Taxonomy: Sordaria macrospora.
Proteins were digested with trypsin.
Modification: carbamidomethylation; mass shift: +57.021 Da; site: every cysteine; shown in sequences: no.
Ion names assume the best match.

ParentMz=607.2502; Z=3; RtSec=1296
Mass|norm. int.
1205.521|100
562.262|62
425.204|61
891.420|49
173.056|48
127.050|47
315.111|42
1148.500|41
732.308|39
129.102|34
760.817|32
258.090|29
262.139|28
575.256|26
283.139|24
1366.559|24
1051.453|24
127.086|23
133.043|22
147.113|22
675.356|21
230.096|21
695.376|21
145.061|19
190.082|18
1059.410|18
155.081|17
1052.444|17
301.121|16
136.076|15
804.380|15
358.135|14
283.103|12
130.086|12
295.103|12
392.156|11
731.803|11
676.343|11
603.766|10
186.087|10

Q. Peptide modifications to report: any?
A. No reportable modification.

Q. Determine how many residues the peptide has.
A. The peptide has 16 residues.

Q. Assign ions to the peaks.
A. 127.09 (int(GP-CO)), 129.10 (y1-H2O), 130.09 (y1-NH3), 133.04 (imm C(cam)), 136.08 (imm Y), 145.06 (a2), 147.11 (y1), 155.08 (int(GP)), 173.06 (b2), 186.09 (int(QG)), 230.10 (int(PC-CO)), 258.09 (int(PC)), 262.14 (y2), 283.10 (b3-H2O), 283.14 (int(QGP)), 315.11 (int(GPC)), 358.14 (b4), 425.20 (y3), 562.26 (y4), 675.36 (y5), 731.80 (y12^2), 804.38 (y6), 891.42 (y7), 1051.45 (y8), 1148.50 (y9), 1205.52 (y10)

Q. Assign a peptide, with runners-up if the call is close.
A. {"GDQGPCGPCSEIHYDK": "confident"}

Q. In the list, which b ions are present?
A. b2 and b4.

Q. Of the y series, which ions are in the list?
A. y1, y2, y3, y4, y5, y6, y7, y8, y9, y10 and y12.

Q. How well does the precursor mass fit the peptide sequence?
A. The calculated value is m/z 607.2507, and the resulting error is -0.7 ppm.

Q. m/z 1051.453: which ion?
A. The signal at m/z 1051.453 is annotated y8: the last 8 residues (CSEIHYDK), charge 1+.